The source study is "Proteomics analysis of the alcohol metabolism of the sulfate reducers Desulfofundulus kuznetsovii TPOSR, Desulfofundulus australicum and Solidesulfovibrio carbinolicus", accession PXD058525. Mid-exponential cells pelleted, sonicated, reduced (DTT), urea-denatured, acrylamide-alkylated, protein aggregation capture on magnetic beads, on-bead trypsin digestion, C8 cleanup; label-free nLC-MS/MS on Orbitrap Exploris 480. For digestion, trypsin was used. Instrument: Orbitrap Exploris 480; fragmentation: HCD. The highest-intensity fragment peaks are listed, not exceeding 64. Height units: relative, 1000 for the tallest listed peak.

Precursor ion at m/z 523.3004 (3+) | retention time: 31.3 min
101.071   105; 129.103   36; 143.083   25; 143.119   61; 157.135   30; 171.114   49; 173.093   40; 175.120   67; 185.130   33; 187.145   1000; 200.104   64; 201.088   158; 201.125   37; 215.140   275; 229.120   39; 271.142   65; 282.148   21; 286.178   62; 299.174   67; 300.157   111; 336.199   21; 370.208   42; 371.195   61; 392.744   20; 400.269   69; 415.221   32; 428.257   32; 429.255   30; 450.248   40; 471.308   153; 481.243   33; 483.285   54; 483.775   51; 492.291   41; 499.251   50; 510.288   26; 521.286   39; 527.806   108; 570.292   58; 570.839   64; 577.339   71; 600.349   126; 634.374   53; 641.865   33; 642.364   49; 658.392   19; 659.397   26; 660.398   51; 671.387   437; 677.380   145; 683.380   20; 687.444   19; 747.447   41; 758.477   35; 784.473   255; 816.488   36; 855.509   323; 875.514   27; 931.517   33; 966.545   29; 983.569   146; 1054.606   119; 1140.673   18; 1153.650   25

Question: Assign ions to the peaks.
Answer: 187.145 -> a2; 671.387 -> y6; 855.509 -> y8; 215.140 -> b2; 784.473 -> y7; 201.088 -> int. AE; 471.308 -> y4; 983.569 -> y9; 677.380 -> y13²⁺; 600.349 -> y5; 1054.606 -> y10; 300.157 -> int. AEV; 527.806 -> y10²⁺; 101.071 -> Imm-Q; 577.339 -> y11²⁺; 400.269 -> y3; 299.174 -> int. VAQ; 175.120 -> y1; 271.142 -> int. AQA; 200.104 -> int. AQ; 286.178 -> b3; 371.195 -> int. AEVA; 143.119 -> int. VA-CO; 483.285 -> y9-H2O²⁺; 483.775 -> y9-NH3²⁺; 171.114 -> int. VA; 642.364 -> y12²⁺ 13C; 370.208 -> int. VAQA; 492.291 -> y9²⁺; 173.093 -> int. AE-CO; 229.120 -> int. EV; 201.125 -> int. EV-CO; 185.130 -> int. LA; 641.865 -> y12²⁺; 415.221 -> b4; 428.257 -> y8²⁺; 157.135 -> int. LA-CO; 966.545 -> y9-NH3; 282.148 -> int. AEV-H2O; 336.199 -> y6²⁺; 392.744 -> y7²⁺

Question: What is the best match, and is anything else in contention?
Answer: TLAEVAQAIAEAPKR [almost certain]